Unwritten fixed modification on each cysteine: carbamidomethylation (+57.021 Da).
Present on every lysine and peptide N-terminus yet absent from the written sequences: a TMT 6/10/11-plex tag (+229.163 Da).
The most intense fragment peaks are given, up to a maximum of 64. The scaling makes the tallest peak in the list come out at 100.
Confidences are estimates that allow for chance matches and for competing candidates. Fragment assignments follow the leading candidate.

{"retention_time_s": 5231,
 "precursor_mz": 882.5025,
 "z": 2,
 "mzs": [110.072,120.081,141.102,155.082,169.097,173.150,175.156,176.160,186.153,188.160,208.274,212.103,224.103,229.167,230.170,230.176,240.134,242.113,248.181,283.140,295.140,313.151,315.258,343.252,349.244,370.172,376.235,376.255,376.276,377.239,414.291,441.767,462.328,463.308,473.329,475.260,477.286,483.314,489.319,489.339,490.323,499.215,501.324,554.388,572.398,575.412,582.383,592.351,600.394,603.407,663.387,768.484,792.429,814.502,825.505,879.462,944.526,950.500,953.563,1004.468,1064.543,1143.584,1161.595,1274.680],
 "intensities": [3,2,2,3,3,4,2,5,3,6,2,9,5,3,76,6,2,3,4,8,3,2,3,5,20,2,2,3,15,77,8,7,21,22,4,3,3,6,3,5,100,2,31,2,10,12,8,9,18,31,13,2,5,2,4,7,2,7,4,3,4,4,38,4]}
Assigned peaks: 490.323 [b2] | 377.239 [b1] | 230.170 [whole tag] | 1161.595 [y9] | 603.407 [b3] | 463.308 [y2] | 462.328 [a2] | 349.244 [a1] | 376.276 [y1] | 663.387 [y4] | 575.412 [a3] | 592.351 [y3] | 212.103 [internal PN] | 283.140 [internal PNA] | 879.462 [y6] | 950.500 [y7] | 792.429 [y5] | 1143.584 [y9-H2O] | 1064.543 [y8] | 1274.680 [y10] | 370.172 [internal PNAS] | 499.215 [internal PNASQ(+0.98)] | 814.502 [b5] | 120.081 [imm. F]
Ranking:
1. FLIPNASQ(+0.98)AESK (prob. 0.99)
Precursor mass error: +1.9 ppm; From protein: 14-3-3 protein zeta/delta (YWHAZ, P63104); Residues: 104-115; Observed mass: 1762.990 Da; Order not shown by the fragments: none

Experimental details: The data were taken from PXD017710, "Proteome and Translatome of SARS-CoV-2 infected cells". The biological material was derived from Homo sapiens. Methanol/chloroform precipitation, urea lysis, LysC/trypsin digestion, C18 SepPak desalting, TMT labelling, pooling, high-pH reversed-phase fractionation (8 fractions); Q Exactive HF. Experimental condition: run type: fraction series; material: cells; fraction: 5. Protein digestion was performed with trypsin. The fragmentation method was HCD, and the measurements were made on Q Exactive HF.